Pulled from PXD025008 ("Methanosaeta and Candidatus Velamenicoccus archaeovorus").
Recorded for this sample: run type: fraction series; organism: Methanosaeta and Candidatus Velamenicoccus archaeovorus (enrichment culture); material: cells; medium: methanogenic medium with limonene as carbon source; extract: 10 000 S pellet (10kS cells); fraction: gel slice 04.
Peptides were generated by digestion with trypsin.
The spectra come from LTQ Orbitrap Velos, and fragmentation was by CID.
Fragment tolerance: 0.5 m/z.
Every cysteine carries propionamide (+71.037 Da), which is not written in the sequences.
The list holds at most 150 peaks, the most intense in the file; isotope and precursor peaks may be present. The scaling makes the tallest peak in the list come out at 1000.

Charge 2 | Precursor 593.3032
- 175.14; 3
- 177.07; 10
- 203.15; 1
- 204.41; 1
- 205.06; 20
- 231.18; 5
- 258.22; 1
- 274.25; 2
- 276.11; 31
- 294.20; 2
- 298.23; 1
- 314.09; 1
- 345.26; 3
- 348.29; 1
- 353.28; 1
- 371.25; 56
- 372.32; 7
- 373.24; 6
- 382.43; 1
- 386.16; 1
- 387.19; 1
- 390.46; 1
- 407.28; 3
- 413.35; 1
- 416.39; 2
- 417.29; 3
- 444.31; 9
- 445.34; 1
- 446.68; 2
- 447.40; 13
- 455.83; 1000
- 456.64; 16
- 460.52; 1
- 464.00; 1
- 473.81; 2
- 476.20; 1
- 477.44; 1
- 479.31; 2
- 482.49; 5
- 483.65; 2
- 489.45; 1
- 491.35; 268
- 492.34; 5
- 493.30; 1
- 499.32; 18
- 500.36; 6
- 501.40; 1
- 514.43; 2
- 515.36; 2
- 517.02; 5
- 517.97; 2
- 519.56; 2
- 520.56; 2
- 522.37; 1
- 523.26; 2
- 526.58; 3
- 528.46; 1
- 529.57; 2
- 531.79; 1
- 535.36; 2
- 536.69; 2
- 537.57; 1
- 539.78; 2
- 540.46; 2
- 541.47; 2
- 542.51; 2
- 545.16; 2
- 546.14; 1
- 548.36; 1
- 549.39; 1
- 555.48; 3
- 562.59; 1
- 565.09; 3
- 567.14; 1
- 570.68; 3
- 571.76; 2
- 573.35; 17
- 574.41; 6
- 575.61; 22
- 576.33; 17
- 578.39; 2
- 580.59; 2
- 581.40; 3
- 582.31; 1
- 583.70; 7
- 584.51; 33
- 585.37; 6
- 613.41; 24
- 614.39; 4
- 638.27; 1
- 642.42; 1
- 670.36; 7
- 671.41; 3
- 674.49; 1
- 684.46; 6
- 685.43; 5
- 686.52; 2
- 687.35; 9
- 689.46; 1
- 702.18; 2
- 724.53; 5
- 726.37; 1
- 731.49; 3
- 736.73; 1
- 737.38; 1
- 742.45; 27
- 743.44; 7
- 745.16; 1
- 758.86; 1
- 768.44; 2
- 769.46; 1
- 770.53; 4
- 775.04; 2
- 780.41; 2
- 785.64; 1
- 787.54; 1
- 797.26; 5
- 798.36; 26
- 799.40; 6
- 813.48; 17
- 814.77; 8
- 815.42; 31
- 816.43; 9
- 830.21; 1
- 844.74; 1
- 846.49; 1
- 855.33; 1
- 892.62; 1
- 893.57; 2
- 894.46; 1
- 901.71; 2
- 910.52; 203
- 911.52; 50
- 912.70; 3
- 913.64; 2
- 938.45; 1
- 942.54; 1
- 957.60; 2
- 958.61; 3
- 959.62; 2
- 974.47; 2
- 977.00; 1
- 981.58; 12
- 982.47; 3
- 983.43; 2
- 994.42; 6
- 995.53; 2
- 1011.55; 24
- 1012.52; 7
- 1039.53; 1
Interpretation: GFAPAENQPVR
Match confidence: secure
Lower-ranked matches: nothing close
Chemical formula: C52H80N16O16; Precursor mass error: -1.7 ppm; Order not fixed by the main ion series: G1-F2, P4-A5, N7-Q8, P9-V10
Matched peaks: y(3) 371.25 | y(5) 613.41 | y(6) 742.45 | y(8) 910.52 | y(8)++ 455.83 | y(9)++ 491.35 | b(3) 276.11 | b(8) 815.42 | b(10) 1011.55 | b(8)-NH3 798.36 | precursor-H2O++ 584.51 | y(3) isotope 372.32 | y(5) isotope 614.39 | y(6) isotope 743.44 | b(8)-NH3 isotope 799.40 | b(8) isotope 816.43 | y(8) isotope 911.52 | b(10) isotope 1012.52